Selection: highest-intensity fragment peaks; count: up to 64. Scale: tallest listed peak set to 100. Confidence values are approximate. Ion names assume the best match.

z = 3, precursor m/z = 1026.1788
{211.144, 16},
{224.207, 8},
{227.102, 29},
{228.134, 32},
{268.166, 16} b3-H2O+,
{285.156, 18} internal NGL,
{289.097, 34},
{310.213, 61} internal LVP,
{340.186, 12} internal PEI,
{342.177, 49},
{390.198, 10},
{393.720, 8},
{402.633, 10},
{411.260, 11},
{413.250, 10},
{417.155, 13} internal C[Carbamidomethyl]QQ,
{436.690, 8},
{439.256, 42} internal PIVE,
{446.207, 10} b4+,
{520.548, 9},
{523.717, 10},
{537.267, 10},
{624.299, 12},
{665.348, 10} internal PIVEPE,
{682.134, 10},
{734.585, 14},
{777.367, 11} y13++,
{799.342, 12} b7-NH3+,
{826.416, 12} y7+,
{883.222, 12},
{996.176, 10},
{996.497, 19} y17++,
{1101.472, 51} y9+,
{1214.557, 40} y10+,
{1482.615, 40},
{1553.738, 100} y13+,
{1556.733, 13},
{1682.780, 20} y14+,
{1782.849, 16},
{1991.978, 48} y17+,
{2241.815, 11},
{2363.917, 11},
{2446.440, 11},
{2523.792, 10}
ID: ATIC[Carbamidomethyl]QQNGLVPIVEPEILC[Carbamidomethyl]DGNHTLER
Estimated confidence: fairly confident, 90%
Error: +0.9 ppm; Intensity explained: 54%; Precursor neutral mass: 3075.515 Da; Termini: one end was not made by the enzyme; Stretches of unproven order: A1-C4, Q5-V10, P11-V13, P15-I17, C19-D20, G21-R27

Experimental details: For digestion, trypsin was used. MS instrument: Q Exactive.